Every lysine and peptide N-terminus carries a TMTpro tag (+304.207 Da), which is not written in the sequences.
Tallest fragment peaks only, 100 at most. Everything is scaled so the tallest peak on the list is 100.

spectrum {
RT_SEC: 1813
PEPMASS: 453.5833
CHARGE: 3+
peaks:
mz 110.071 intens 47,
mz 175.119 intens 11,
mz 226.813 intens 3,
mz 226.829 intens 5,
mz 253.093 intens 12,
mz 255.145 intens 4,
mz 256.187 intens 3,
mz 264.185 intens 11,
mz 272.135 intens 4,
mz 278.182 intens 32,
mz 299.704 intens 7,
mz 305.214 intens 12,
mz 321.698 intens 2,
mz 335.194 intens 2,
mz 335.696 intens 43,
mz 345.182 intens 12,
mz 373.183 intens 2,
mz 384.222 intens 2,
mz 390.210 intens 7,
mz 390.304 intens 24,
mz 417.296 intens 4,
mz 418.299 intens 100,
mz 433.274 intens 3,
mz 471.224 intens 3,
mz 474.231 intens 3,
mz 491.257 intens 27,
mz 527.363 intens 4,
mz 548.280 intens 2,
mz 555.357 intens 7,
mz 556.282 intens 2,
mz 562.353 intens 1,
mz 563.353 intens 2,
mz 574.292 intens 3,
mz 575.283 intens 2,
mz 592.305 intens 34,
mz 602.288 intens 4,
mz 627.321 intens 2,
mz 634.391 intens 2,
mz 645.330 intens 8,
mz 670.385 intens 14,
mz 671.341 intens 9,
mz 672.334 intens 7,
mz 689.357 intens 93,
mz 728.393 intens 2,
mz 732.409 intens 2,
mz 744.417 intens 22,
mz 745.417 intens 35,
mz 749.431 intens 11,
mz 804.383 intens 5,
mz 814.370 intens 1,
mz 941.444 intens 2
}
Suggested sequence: IHDPTTTNR (prob. 99%)
Monoisotopic mass: 1357.7275 Da | Error: +0.4 ppm | Backbone bonds with an ion: 7 of 8 | From protein: Peptide methionine sulfoxide reductase MsrA (msrA, Q6MP12) | Location: 111-119 | Species: Bdellovibrio bacteriovorus
Peak assignments: Imm-H 110.071; y(1) 175.119; int. HD 253.093; y(2)-NH3 272.135; b(2) 2+ 278.182; cleaved tag 305.214; b(3) 2+ 335.696; y(6) 2+ 345.182; y(3)-NH3 373.183; b(4) 2+ 384.222; y(3) 390.210; a(1) 390.304; b(1) 418.299; y(8) 2+ 471.224; y(4)-NH3 474.231; y(4) 491.257; a(2) 527.363; b(2) 555.357; y(5)-H2O 574.292; y(5)-NH3 575.283; y(5) 592.305; b(3) 670.385; y(6)-H2O 671.341; y(6)-NH3 672.334; y(6) 689.357; b(4)-H2O 749.431; y(7) 804.383; y(8) 941.444

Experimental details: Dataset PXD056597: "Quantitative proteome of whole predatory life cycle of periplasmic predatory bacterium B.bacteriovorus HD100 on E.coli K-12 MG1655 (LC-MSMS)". The sample derives from Bdellovibrio bacteriovorus HD100. Recorded for this sample: strain: HD100 and K-12 MG1655; material: cell pellet; genotype: wild type; medium: Ca/HEPES buffer. The protease here was trypsin. Instrument of acquisition: Orbitrap Fusion Lumos.